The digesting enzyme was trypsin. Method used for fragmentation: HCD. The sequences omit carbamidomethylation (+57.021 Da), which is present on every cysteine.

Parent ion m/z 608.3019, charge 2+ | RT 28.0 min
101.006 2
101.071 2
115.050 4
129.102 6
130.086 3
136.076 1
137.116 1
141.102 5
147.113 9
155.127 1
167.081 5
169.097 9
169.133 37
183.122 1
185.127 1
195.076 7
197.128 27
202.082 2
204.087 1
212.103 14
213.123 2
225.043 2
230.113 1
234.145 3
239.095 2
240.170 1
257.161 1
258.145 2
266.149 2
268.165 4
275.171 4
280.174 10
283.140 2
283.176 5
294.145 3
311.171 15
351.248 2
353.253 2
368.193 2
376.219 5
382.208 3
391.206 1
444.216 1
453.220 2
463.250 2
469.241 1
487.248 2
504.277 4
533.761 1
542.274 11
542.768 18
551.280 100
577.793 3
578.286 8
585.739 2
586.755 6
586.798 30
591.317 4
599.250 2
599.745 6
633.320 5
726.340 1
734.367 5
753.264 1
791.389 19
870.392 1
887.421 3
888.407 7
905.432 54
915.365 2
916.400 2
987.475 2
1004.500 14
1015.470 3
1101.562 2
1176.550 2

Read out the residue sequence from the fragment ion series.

Precursor: m/z 608.3019; charge: 2+; neutral mass: 1214.589 Da.

y ladder as read from the C-terminus, with water plus a proton (19.018) as the base:
y1 147.113: +128.095 = K
y2 275.171: +128.058 = Q
y3 376.219: +101.048 = T
y4 504.277: +128.058 = Q
y5 633.320: +129.043 = E
y6 734.367: +101.047 = T
y7 791.389: +57.022 = G
y8 905.432: +114.043 = N
y9 1004.500: +99.068 = V
y10 1101.562: +97.062 = P
Mass difference, last y ion to MH+: 114.03 = tentatively N, or G + G

The b-ion series, read from the N-terminus, with a start of 1.007 (one proton):
b ion 115.050: +114.043 = tentatively N, or G + G
b ion 212.103: +97.053 = P
b ion 311.171: +99.068 = V

The steps fix [114.043 Da]PVNGTEQTQK, where a mass stands for residues that they leave open.

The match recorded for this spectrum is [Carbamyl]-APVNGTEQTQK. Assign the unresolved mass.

114.043 Da is [Carbamyl]-A, whose residues add up to 114.043.
Peptide mass: 1214.589 Da (calculated).

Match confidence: 99%
Peak identities:
551.28,y10^2
905.43,y8
169.13,internal PV-28
197.13,internal PV
791.39,y7
542.77,y10-17^2
311.17,b3
212.10,b2
1004.50,y9
542.27,y10-18^2
147.11,y1
888.41,y8-17
129.10,y1-18
376.22,y3
734.37,y6
633.32,y5
283.18,a3
504.28,y4
275.17,y2
115.05,b1
130.09,y1-17
887.42,y8-18
258.15,y2-17
453.22,y8^2
101.07,Q immonium
987.48,y9-17
368.19,internal PVNG
1101.56,y10
487.25,y4-17
230.11,internal QT
257.16,y2-18
444.22,y8-18^2
469.24,internal PVNGT